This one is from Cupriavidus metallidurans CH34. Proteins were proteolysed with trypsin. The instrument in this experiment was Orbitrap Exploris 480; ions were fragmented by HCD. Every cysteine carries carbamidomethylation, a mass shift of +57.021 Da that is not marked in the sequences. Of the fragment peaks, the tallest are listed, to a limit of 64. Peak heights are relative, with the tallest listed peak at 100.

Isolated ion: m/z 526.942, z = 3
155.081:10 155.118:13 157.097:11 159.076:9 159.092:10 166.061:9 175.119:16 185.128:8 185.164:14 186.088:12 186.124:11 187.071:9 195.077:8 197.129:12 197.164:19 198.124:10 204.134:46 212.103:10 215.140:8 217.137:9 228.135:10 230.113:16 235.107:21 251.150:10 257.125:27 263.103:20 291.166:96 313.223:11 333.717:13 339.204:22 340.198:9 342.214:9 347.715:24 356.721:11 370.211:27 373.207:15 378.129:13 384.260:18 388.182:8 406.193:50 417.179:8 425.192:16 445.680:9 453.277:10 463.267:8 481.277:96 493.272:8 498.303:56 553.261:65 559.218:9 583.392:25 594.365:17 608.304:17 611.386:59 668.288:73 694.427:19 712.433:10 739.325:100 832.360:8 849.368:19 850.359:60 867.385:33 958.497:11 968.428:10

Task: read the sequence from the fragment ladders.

For the precursor at m/z 526.942 in charge state 3+, the neutral mass is 1577.804 Da.

y series, read from the C-terminus, starting from water plus a proton (19.018):
y2 204.134: +185.116 = maybe G + K; order not shown
y3 291.166: +87.032 = S
y4 406.193: +115.027 = D
y5 553.261: +147.068 = F
y6 668.288: +115.027 = D
y7 739.325: +71.037 = A
y8 867.385: +128.060 = Q
y9 968.428: +101.043 = T
Intact peptide (MH+) less the final y ion: 610.38 = residues left unassigned

b series read N-terminus first; origin at a proton (1.007):
b? 313.223: +312.216 = a mass that would fit R + R
b? 384.260: +71.037 = A
b? 498.303: +114.043 = N
b? 611.386: +113.083 = L/I
b? 712.433: +101.047 = T

Combined: <312.216>ANLTQADFDS<185.116>. These steps give only the mass of each gap. Read L as L or I.

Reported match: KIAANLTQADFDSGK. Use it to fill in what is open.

312.216 = KIA (calculated 312.216)
185.116 = GK (calculated 185.116)
Whole peptide: calculated 1577.805 Da, measured 1577.804.

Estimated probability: 0.99
Fragment assignments:
159.076,internal-AD-CO
185.128,internal-IA
186.088,internal-AN
186.124,y2-H2O
187.071,internal-AD
197.129,internal-LT-H2O
204.134,y2
212.103,internal-TQ-H2O
215.140,internal-LT
228.135,internal-NL
230.113,internal-TQ
235.107,internal-DF-CO
257.125,internal-AAN
263.103,internal-DF
291.166,y3
313.223,b3
347.715,b7-H2O^2+
356.721,b7^2+
370.211,internal-IAAN
378.129,internal-DFD
384.260,b4
388.182,y4-H2O
406.193,y4
425.192,y8-H2O^2+
481.277,b5-NH3
498.303,b5
553.261,y5
583.392,a6
594.365,b6-NH3
611.386,b6
668.288,y6
694.427,b7-H2O
712.433,b7
739.325,y7
849.368,y8-H2O
850.359,y8-NH3
867.385,y8
968.428,y9